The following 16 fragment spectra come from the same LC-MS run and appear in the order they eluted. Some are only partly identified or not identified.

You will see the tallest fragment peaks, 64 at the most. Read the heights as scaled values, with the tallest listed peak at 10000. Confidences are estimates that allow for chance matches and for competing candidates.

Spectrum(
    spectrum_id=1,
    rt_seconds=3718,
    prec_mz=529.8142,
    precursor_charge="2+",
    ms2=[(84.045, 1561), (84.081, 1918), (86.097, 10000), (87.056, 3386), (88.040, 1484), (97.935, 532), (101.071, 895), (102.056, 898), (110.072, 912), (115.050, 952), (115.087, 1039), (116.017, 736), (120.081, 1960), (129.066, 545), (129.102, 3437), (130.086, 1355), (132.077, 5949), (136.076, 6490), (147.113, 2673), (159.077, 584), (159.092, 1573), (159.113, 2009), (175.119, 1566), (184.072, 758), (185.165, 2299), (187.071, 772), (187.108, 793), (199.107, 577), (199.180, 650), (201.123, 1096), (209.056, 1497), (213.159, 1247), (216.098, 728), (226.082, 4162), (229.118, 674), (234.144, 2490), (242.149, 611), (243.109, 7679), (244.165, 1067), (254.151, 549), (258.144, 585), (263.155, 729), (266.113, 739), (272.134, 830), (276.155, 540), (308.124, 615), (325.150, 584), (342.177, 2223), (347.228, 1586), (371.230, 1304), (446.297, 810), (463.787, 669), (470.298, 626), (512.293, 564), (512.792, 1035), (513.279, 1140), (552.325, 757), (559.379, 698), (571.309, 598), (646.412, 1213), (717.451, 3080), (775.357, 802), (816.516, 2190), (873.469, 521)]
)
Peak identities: 147.113 is y1 +K, 234.144 is y2 +S, 347.228 is y3 +I, 446.297 is y4 +V, 559.379 is y5 +L, 646.412 is y6 +S, 717.451 is y7 +A, 816.516 is y8 +V, 243.109 is b2 +NQ, 342.177 is b3 +V, 129.102 is y1-H2O, 130.086 is y1-NH3, 463.787 is y9-H2O²⁺, 226.082 is b2-NH3, 325.150 is b3-NH3, 87.056 is a1, 159.077 is AS internal, 185.165 is LV-CO internal, 201.123 is SL internal, 213.159 is LV internal, 258.144 is VAS internal, 371.230 is VASL internal, 84.045 is immonium Q-NH3, 84.081 is immonium K-NH3, 86.097 is immonium L/I, 101.071 is immonium Q
Interpretation: NQVASLVISK, probability 99%
PTMs: none | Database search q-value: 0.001 | Peptide ends: one end was not made by the enzyme | Stretches of unproven order: N1-Q2

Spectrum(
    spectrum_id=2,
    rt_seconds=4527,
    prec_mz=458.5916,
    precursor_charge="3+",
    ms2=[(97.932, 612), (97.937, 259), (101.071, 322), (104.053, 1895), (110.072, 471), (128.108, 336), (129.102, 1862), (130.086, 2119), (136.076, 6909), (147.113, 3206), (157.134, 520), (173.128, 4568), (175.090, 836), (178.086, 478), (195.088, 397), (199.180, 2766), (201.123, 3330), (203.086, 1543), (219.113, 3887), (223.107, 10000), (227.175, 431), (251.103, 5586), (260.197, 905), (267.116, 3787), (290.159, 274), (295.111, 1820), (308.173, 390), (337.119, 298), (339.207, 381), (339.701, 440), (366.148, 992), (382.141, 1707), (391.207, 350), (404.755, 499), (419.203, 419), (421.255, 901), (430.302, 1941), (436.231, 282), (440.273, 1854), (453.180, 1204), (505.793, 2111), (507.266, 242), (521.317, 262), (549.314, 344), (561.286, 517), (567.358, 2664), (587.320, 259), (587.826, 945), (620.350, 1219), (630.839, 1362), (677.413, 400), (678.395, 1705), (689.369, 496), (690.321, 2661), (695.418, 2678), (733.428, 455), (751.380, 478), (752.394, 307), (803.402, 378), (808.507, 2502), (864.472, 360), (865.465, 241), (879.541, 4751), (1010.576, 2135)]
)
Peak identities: 147.113 is y1 +K, 260.197 is y2 +I, 430.302 is y4 +GL, 567.358 is y5 +H, 695.418 is y6 +Q, 808.507 is y7 +I, 404.755 is y7²⁺, 879.541 is y8 +A, 440.273 is y8²⁺, 1010.576 is y9 +M, 505.793 is y9²⁺, 587.320 is y10²⁺ +Y, 630.839 is y11²⁺ +S, 201.123 is b2 +IS, 129.102 is y1-H2O, 130.086 is y1-NH3, 678.395 is y6-NH3, 339.701 is y6-NH3²⁺, 173.128 is a2, 175.090 is MA-CO internal, 195.088 is HG internal, 199.180 is LI-CO internal, 203.086 is MA internal, 223.107 is SY-CO internal, 227.175 is LI internal, 251.103 is SY internal, 267.116 is YM-CO internal, 295.111 is YM internal, 308.173 is HGL internal, 366.148 is YMA internal, 382.141 is SYM internal, 421.255 is HGLI internal, 436.231 is IQHG internal, 453.180 is SYMA internal, 101.071 is immonium Q, 104.053 is immonium M, 110.072 is immonium H, 136.076 is immonium Y
Interpretation: ISYMAIQHGLIK, probability 99%
PTMs: none | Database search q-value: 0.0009 | Peptide ends: one end was not made by the enzyme | Stretches of unproven order: G9-L10

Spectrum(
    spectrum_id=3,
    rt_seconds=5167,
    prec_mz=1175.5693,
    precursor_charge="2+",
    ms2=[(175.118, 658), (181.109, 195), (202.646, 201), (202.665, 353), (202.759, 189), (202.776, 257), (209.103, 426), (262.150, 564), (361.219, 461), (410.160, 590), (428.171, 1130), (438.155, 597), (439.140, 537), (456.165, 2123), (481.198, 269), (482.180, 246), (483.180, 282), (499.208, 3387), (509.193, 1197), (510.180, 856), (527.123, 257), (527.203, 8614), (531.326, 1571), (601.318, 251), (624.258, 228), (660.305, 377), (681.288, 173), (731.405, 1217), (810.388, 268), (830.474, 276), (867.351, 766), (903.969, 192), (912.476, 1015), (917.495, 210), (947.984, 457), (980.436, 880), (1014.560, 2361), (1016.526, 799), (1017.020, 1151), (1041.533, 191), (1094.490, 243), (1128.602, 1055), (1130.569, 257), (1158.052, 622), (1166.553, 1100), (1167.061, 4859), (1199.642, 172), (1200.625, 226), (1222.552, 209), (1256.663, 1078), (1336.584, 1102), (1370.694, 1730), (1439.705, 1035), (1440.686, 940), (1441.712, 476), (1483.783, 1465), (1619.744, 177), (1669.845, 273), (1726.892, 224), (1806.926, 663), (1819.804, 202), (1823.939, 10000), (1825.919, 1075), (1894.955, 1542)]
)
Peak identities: 175.118 is y1 +R, 262.150 is y2 +S, 361.219 is y3 +V, 531.326 is y5 +GI, 731.405 is y7 +AE, 830.474 is y8 +V, 917.495 is y9 +S, 1014.560 is y10 +P, 1128.602 is y11 +N, 1199.642 is y12 +A, 1256.663 is y13 +G, 1370.694 is y14 +N, 1483.783 is y15 +L, 1669.845 is y16 +W, 1726.892 is y17 +G, 1823.939 is y18 +P, 912.476 is y18²⁺, 1894.955 is y19 +A, 947.984 is y19²⁺, 1016.526 is y20²⁺ +H, 456.165 is b4, 527.203 is b5 +A, 624.258 is b6 +P, 681.288 is b7 +G, 867.351 is b8 +W, 980.436 is b9 +L, 1094.490 is b10 +N, 1222.552 is b12 +GA, 1336.584 is b13 +N, 1619.744 is b16 +PSV, 810.388 is b16²⁺, 1819.804 is b18 +AE, 1806.926 is y18-NH3, 903.969 is y18-NH3²⁺, 438.155 is b4-H2O, 509.193 is b5-H2O, 428.171 is a4, 499.208 is a5, 1166.553 is precursor-H2O²⁺, 1167.061 is precursor-NH3²⁺, 181.109 is HA-CO internal, 209.103 is HA internal, 1017.020 is y20²⁺ M+1
Interpretation: C(cam)GTHAPGWLNGANPSVAEGIVSR, probability 99%
PTMs: carbamidomethylation on C1 | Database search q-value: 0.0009 | Peptide ends: one end was not made by the enzyme | Stretches of unproven order: C1-T3, A17-E18, G19-I20

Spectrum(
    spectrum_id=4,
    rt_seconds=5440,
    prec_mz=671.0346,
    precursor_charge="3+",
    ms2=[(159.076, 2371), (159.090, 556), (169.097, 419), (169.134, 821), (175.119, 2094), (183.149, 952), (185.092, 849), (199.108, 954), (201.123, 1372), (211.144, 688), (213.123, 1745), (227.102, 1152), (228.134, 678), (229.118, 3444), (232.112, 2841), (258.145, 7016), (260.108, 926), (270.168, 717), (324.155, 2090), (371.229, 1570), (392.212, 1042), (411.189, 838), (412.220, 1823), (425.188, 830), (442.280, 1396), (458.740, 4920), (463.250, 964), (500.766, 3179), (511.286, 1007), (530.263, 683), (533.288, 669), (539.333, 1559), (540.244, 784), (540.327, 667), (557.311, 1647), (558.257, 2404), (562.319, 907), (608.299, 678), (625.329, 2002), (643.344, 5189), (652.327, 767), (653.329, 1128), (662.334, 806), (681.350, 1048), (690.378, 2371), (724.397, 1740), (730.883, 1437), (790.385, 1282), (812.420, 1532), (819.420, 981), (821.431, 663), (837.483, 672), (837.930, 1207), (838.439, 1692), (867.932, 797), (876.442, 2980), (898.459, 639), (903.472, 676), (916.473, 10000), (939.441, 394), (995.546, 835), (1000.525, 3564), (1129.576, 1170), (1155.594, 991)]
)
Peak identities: 392.212 is y4, 463.250 is y5 +A, 562.319 is y6 +V, 690.378 is y8 +GA, 819.420 is y9 +E, 916.473 is y10 +P, 458.740 is y10²⁺, 1129.576 is y12 +NV, 159.076 is b2 +SA, 258.145 is b3 +V, 371.229 is b4 +L, 995.546 is b10, 898.459 is y10-H2O, 228.134 is GAV internal, 412.220 is PSVQ internal, 511.286 is PSVQV internal, 625.329 is PSVQVN internal
Interpretation: SAVLPSVQVNVPEGAVASGTK picked at isotope +1, probability 99%
PTMs: none | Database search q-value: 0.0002 | Stretches of unproven order: S1-A2, P5-V9, G14-A15, S18-K21

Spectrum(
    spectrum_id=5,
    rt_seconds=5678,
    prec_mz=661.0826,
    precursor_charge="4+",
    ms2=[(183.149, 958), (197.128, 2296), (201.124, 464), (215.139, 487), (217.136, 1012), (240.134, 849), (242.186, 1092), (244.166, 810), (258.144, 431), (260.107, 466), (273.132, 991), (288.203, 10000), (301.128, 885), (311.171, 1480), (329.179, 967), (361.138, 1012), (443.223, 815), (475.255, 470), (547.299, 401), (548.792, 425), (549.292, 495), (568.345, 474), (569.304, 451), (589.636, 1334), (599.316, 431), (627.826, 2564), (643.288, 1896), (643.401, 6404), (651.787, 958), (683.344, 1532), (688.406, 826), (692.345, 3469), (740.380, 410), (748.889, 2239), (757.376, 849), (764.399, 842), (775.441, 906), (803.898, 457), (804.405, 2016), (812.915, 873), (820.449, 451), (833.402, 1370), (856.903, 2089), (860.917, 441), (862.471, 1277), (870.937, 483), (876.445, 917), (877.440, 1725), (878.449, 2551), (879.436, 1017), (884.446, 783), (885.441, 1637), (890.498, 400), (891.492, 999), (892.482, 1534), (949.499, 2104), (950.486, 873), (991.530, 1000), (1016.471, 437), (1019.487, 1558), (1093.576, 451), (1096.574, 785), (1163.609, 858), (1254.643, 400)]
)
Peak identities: 950.486 is y9, 549.292 is y10²⁺ +F, 757.376 is b7, 885.441 is b8 +Q, 443.223 is b8²⁺, 1016.471 is b9 +M, 740.380 is y14-H2O²⁺, 804.405 is y15-H2O²⁺
Interpretation: VKENSAQQMQIEGTFSSSGETVKR, probability 40%

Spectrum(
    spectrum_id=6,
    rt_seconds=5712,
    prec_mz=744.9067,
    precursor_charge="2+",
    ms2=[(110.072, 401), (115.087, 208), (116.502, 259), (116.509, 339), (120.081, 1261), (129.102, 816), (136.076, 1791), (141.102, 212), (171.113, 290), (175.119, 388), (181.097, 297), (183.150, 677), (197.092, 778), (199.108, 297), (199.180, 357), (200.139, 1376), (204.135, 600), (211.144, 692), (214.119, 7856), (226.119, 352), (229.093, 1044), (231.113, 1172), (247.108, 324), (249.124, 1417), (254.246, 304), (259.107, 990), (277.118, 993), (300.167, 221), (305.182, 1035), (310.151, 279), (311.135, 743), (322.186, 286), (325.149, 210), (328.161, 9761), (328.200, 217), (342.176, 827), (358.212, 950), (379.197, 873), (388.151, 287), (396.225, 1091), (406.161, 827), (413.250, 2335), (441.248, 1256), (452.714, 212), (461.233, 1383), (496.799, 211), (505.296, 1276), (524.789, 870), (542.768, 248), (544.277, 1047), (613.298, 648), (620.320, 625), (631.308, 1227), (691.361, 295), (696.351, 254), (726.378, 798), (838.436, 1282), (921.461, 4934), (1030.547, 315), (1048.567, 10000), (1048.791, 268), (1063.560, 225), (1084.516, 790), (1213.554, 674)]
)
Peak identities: nothing assigned
Interpretation: no reliable match

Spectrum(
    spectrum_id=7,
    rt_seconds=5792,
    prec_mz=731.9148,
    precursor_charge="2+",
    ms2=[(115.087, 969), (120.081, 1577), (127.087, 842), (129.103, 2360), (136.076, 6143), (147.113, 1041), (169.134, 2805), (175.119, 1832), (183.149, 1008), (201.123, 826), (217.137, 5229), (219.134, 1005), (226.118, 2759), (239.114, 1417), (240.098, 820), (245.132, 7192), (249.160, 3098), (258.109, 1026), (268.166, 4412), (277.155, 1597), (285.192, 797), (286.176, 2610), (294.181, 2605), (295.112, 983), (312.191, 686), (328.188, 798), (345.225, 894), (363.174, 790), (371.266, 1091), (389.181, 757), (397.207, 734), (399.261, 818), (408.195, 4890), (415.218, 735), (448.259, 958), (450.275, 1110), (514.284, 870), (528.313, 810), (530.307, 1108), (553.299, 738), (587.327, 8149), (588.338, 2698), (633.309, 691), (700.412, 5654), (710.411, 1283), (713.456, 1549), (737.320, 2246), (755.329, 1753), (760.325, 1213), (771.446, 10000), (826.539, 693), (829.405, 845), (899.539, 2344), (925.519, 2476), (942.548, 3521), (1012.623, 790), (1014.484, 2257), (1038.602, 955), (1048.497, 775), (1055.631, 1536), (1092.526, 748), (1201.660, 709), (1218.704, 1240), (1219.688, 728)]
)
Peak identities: 175.119 is y1 +R, 345.225 is y3 +GL, 530.307 is y5 +NA, 587.327 is y6 +G, 700.412 is y7 +I, 771.446 is y8 +A, 942.548 is y9 +K(carb), 1055.631 is y10 +I, 528.313 is y10²⁺, 1218.704 is y11 +Y, 245.132 is b2 +IM, 408.195 is b3 +Y, 925.519 is y9-NH3, 1038.602 is y10-NH3, 1201.660 is y11-NH3, 217.137 is a2, 249.160 is YI-CO internal, 277.155 is YI internal, 285.192 is IK(carb) internal, 295.112 is MY internal, 136.076 is immonium Y
Interpretation: IMYIK(carb)AIGNAGLR, probability 90%
PTMs: carbamylation on K5 | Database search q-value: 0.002 | Stretches of unproven order: I1-M2, N9-A10, G11-L12

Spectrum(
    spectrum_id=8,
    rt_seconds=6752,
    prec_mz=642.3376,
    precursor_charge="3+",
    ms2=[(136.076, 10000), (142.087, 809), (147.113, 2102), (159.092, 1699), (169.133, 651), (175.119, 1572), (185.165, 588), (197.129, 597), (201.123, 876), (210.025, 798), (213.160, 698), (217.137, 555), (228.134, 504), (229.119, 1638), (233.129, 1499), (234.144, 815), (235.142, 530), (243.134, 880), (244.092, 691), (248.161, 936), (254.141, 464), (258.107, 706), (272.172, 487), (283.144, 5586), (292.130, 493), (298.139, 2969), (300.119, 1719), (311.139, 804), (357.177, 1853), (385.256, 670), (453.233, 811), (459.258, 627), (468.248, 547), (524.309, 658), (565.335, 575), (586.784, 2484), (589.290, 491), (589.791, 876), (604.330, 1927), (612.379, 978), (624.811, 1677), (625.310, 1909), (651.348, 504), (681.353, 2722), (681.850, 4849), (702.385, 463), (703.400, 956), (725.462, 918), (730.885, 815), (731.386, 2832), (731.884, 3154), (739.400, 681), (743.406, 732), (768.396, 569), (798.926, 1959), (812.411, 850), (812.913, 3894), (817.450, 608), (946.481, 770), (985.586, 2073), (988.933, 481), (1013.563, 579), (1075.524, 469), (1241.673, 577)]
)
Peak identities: 147.113 is y1 +K, 248.161 is y2 +T, 524.309 is y4 +YI, 1013.563 is y8, 1241.673 is y10 +EV, 743.406 is y12²⁺ +ML, 311.139 is b2 +FY, 798.926 is y13-NH3²⁺, 283.144 is a2, 136.076 is immonium Y
Interpretation: FYQMLEVDKVFYITK picked at isotope +1, probability 80%

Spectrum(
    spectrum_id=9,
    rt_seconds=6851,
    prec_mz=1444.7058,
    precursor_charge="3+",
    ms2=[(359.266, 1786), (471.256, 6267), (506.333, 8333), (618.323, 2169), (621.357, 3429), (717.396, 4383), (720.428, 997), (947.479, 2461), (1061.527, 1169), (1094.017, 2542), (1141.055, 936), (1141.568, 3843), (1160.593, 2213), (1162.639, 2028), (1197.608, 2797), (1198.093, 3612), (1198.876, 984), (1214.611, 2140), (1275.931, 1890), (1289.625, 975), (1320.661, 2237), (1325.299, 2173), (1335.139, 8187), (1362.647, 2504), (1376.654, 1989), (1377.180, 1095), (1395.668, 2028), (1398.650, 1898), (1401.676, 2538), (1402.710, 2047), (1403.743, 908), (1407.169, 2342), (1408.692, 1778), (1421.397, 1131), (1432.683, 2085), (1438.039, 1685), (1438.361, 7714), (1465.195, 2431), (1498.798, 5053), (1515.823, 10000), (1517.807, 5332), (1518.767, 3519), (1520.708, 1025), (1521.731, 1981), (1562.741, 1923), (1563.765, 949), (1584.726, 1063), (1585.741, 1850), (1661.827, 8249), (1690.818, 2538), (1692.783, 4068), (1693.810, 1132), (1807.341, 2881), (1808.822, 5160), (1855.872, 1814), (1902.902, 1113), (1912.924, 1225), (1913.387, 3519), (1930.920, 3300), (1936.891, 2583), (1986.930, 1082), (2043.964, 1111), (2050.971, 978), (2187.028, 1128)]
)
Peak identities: 359.266 is y3 +LVK, 506.333 is y4 +F, 621.357 is y5 +D, 720.428 is y6 +V, 1162.639 is y10, 1517.807 is y13 +PEE, 1661.827 is y15 +GS, 1936.891 is y17 +C(cam)D, 2187.028 is y19 +HI, 1094.017 is y19²⁺, 1214.611 is y21²⁺ +KI, 1320.661 is y23²⁺ +PD, 1585.741 is y27²⁺, 1807.341 is y31²⁺, 471.256 is b4, 618.323 is b5 +F, 717.396 is b6 +V, 947.479 is b8 +TE, 1061.527 is b9 +N, 1160.593 is b10 +V, 1289.625 is b11 +E, 1402.710 is b12 +L, 1562.741 is b13 +C(cam), 1690.818 is b14 +Q, 1902.902 is b16 +PD, 1141.055 is b19²⁺ +KIH, 1197.608 is b20²⁺ +I, 1335.139 is b22²⁺ +C(cam)D, 1407.169 is b24²⁺ +GS, 1584.726 is b27²⁺ +PEE, 1912.924 is b33²⁺, 1141.568 is y20-H2O²⁺, 1398.650 is b24-NH3²⁺, 1438.039 is precursor-H2O³⁺, 1438.361 is precursor-NH3³⁺
Interpretation: KVQDFVTENVELC(cam)QPDKIHIC(cam)DGSPEENQSLVDFLVK picked at isotope +2, probability 95%
PTMs: carbamidomethylation on C13 and carbamidomethylation on C21 | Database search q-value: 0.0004 | Stretches of unproven order: K1-D4, T7-E8, P15-D16, K17-I18, C21-D22, G23-S24, P25-E27, N28-L31, L35-K37

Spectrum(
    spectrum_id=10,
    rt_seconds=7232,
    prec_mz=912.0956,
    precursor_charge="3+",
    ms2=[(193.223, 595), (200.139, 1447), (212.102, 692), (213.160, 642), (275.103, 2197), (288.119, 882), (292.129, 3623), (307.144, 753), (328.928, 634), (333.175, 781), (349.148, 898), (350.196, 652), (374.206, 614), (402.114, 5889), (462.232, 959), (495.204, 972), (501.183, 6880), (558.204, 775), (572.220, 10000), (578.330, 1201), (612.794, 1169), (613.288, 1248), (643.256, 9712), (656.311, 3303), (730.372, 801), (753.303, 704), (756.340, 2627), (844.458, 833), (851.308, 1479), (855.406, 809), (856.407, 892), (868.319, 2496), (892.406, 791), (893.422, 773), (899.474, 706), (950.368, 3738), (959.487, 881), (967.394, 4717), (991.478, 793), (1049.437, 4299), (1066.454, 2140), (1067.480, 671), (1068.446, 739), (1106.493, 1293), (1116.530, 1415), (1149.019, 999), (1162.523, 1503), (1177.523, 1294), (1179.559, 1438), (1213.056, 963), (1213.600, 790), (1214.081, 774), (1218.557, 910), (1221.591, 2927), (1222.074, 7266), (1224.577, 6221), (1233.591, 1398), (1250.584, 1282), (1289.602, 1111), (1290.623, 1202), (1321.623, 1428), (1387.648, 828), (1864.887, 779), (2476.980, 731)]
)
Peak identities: 333.175 is y3 +GEK, 656.311 is y5 +HW, 1224.577 is y10, 612.794 is y10²⁺, 1387.648 is y11 +Y, 1116.530 is y19²⁺, 1222.074 is y21²⁺ +PN, 292.129 is b2 +YQ, 1213.056 is y21-H2O²⁺, 275.103 is b2-NH3, 578.330 is PNGPLV internal
Interpretation: YQPNGPLVN(deam)SEFYPGWLDHWGEK, probability 40% or YQPN(deam)GPLVNSEFYPGWLDHWGEK, probability 30% or YQPNGPLVNSEFYPGWLDHWGEK picked at isotope +1, probability 15%
Either deamidation, or the instrument picked a heavier isotope.

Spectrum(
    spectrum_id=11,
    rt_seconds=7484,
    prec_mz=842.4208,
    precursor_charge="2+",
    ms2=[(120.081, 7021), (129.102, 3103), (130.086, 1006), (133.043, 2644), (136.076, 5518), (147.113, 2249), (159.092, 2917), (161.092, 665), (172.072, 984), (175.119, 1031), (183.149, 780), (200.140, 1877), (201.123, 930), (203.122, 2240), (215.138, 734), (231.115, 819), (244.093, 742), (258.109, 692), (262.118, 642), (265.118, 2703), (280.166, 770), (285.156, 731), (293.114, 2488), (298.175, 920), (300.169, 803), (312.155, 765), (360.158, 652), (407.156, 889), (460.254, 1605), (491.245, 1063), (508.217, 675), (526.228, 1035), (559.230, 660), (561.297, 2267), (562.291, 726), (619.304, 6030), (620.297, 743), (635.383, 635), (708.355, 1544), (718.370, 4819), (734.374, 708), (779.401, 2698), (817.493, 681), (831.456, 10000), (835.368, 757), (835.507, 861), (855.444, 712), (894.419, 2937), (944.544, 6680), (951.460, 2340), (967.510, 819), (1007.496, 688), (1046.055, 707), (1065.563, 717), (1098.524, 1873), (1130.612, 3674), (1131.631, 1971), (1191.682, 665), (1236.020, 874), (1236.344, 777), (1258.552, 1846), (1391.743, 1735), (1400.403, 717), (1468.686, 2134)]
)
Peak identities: 147.113 is y1 +K, 491.245 is y4 +NTE, 562.291 is y5 +A, 619.304 is y6 +G, 718.370 is y7 +V, 831.456 is y8 +I, 944.544 is y9 +L, 1130.612 is y10 +W, 1391.743 is y13 +GGF, 293.114 is b2 +YE, 407.156 is b4 +GG, 129.102 is y1-H2O, 130.086 is y1-NH3, 835.368 is b7-H2O, 265.118 is a2, 244.093 is EGG internal, 262.118 is GGF internal, 300.169 is WL internal, 120.081 is immonium F, 136.076 is immonium Y, 159.092 is immonium W
Interpretation: YEGGFWLIVGANTEK, probability 99%
PTMs: none | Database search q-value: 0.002 | Peptide ends: one end was not made by the enzyme | Stretches of unproven order: Y1-E2, N12-E14

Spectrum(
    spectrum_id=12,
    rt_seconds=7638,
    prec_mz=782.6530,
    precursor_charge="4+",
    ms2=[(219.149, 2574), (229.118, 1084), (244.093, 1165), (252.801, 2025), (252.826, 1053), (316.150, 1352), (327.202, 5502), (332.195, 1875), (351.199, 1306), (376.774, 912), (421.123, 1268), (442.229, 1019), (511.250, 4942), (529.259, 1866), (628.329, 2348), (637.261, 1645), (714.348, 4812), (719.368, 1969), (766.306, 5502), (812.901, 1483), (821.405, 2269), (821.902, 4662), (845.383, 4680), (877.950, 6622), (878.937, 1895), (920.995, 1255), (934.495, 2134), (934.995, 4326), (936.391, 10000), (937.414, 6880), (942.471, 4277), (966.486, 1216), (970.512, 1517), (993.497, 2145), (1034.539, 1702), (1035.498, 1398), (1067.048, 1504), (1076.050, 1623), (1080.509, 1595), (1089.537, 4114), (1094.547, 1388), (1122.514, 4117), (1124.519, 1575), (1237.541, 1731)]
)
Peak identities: 351.199 is y3 +GFK, 714.348 is y6 +FSE, 845.383 is y7 +M, 821.405 is b14²⁺, 877.950 is b15²⁺ +L, 934.495 is b16²⁺ +I, 1034.539 is b18²⁺ +AE, 812.901 is b14-NH3²⁺, 1076.050 is b19-H2O²⁺, 821.902 is b14²⁺ M+1, 934.995 is b16²⁺ M+1
Interpretation: QLFRPVAMSRPDNELIAETIMFSEGFK picked at isotope +1, probability 90%
PTMs: none | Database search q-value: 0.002 | Stretches of unproven order: Q1-E14, A17-E18, T19-I20, F22-E24, G25-K27

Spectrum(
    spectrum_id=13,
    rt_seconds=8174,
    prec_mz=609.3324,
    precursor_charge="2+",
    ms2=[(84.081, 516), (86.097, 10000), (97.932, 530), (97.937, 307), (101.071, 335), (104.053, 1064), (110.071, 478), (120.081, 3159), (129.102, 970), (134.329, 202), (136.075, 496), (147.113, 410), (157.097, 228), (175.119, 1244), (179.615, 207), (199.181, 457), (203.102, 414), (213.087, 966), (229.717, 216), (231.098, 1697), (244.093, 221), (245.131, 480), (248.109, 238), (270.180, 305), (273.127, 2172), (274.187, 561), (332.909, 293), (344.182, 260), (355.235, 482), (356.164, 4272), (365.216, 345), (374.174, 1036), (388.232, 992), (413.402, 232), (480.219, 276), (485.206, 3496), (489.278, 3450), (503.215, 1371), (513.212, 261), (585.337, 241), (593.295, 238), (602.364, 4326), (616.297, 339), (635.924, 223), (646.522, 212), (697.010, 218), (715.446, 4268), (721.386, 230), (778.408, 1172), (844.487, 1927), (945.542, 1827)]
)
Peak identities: 175.119 is y1 +R, 274.187 is y2 +V, 388.232 is y3 +N, 489.278 is y4 +T, 602.364 is y5 +I, 715.446 is y6 +I, 844.487 is y7 +E, 945.542 is y8 +T, 273.127 is b2 +(fo)-MI, 374.174 is b3 +T, 503.215 is b4 +E, 616.297 is b5 +I, 585.337 is y5-NH3, 356.164 is b3-H2O, 485.206 is b4-H2O, 245.131 is a2, 203.102 is TE-CO internal, 213.087 is TE-H2O internal, 231.098 is TE internal, 344.182 is ITE internal, 86.097 is immonium L/I, 104.053 is immonium M
Interpretation: (fo)-MITEIITNVR, probability 90%
PTMs: formylation on the N-terminus | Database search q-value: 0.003 | Stretches of unproven order: M1-I2

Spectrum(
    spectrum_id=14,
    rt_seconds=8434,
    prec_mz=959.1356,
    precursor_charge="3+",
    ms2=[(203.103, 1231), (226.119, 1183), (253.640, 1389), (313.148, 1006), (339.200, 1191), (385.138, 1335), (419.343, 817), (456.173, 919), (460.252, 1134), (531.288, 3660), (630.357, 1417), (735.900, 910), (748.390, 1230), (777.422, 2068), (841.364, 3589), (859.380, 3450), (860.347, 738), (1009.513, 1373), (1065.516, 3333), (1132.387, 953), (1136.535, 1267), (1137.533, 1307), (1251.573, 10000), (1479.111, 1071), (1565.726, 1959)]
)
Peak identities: 460.252 is y4, 531.288 is y5 +A, 630.357 is y6 +V, 777.422 is y7 +F, 1065.516 is y9 +C(cam)Q, 1136.535 is y10 +A, 1251.573 is y11 +D, 1565.726 is y14 +SNI, 859.380 is b9, 385.138 is b4-H2O, 456.173 is b5-H2O, 841.364 is b9-H2O, 226.119 is PQ internal, 339.200 is IPQ internal, 1137.533 is y10 M+1
Interpretation: EGTDASQGIPQLISNIDAC(cam)QFVADAVR, probability 40%

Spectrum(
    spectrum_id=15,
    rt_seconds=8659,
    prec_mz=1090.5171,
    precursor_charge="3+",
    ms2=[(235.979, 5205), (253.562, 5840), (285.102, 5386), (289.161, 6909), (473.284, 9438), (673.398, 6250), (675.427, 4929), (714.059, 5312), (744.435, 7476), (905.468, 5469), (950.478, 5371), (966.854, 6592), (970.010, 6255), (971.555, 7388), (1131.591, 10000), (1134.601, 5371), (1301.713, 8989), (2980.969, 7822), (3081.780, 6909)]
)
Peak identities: 289.161 is y2 +NR, 473.284 is y4 +AL, 673.398 is y6 +SI, 744.435 is y7 +A, 971.555 is y9 +NL, 1131.591 is y10 +C(cam), 1301.713 is y12 +AV, 950.478 is y18²⁺
Interpretation: C(cam)SNLC(cam)TEIVEYSAPDEVAVC(cam)NLASIALNR picked at isotope +1, probability 90%
PTMs: carbamidomethylation on C1, carbamidomethylation on C5 and carbamidomethylation on C20 | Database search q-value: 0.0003 | Stretches of unproven order: C1-Y11, S12-V17, A18-V19, N21-L22, S24-I25, A26-L27, N28-R29

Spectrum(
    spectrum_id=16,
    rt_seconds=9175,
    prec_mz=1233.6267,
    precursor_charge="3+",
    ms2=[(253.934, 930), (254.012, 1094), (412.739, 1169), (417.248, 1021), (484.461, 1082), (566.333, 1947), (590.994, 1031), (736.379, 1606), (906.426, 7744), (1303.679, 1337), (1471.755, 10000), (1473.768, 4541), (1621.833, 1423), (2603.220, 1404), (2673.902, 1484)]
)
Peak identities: 417.248 is y3 +EIR, 906.426 is y7, 1303.679 is y11, 1471.755 is y13 +PA, 736.379 is y13²⁺, 566.333 is PAGINI internal
Interpretation: DTFLRPDFTSLDVLGFGSSGIPAGINIPNYDEIR picked at isotope +2, probability 60%

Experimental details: The sample material stems from Nematostella vectensis. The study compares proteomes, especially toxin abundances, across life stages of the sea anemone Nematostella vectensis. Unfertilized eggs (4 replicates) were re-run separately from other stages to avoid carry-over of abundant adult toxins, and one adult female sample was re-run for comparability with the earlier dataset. Protein cleavage by trypsin. The fragmentation method was HCD, and the measurements were made on Q Exactive.